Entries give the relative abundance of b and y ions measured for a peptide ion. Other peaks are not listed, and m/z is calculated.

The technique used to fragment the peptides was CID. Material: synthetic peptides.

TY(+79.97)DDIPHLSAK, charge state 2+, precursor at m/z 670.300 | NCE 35
652.378 100 [y6+]
575.138 32 [b4+]
688.223 17 [b5+]
995.516 16 [y9+]
765.462 11 [y7+]
345.085 8 [b2+]
460.112 8 [b3+]
880.489 7 [y8+]
1035.418 6 [b8+]
305.182 4 [y3+]
555.325 4 [y5+]
418.266 3 [y4+]
619.776 3 [y10++]
922.334 3 [b7+]
1193.487 2 [b10+]
326.692 1 [y6++]
1122.450 1 [b9+]

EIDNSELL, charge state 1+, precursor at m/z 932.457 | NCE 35
801.362 100 [b7+]
688.278 70 [b6+]
559.236 28 [b5+]
690.330 14 [y6+]
575.304 11 [y5+]
472.204 7 [b4+]
358.161 4 [b3+]
461.261 2 [y4+]

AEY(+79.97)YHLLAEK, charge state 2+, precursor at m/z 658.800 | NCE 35
558.760 100 [y8++]
970.407 46 [b7+]
1170.487 26 [b9+]
1041.444 23 [b8+]
347.193 22 [y3+]
1116.513 21 [y8+]
460.277 20 [y4+]
710.420 20 [y6+]
857.323 20 [b6+]
573.361 16 [y5+]
623.281 13 [y9++]
607.180 9 [b4+]
276.155 7 [y2+]
744.239 7 [b5+]
485.707 5 [b7++]
585.747 5 [b9++]
873.483 5 [y7+]
444.117 4 [b3+]
201.087 3 [b2+]
521.226 3 [b8++]
287.184 2 [y5++]
355.713 2 [y6++]
372.623 2 [b5++]
429.165 2 [b6++]

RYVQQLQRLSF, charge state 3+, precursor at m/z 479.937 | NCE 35
636.862 100 [b10++]
650.362 59 [y5+]
593.346 57 [b9++]
394.724 41 [b6++]
675.357 35 [b5+]
338.182 22 [b5++]
166.086 20 [y1+]
419.240 18 [b3+]
253.118 17 [y2+]
522.303 16 [y4+]
458.754 14 [b7++]
536.804 14 [b8++]
763.446 13 [y6+]
274.153 11 [b4++]
547.299 11 [b4+]
382.227 9 [y6++]
446.256 6 [y7++]
325.685 4 [y5++]
366.202 4 [y3+]
891.505 3 [y7+]
320.172 2 [b2+]
788.441 2 [b6+]
510.285 1 [y8++]

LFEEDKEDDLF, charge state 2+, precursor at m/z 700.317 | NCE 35
561.235 100 [b9++]
261.160 38 [b2+]
1121.463 38 [b9+]
1139.474 26 [y9+]
634.272 23 [b5+]
1234.547 21 [b10+]
390.202 18 [b3+]
519.245 18 [b4+]
279.170 15 [y2+]
881.389 15 [y7+]
1010.431 15 [y8+]
766.362 10 [y6+]
762.367 8 [b6+]
891.409 8 [b7+]
1006.436 8 [b8+]
503.722 5 [b8++]
394.197 3 [y3+]
638.267 3 [y5+]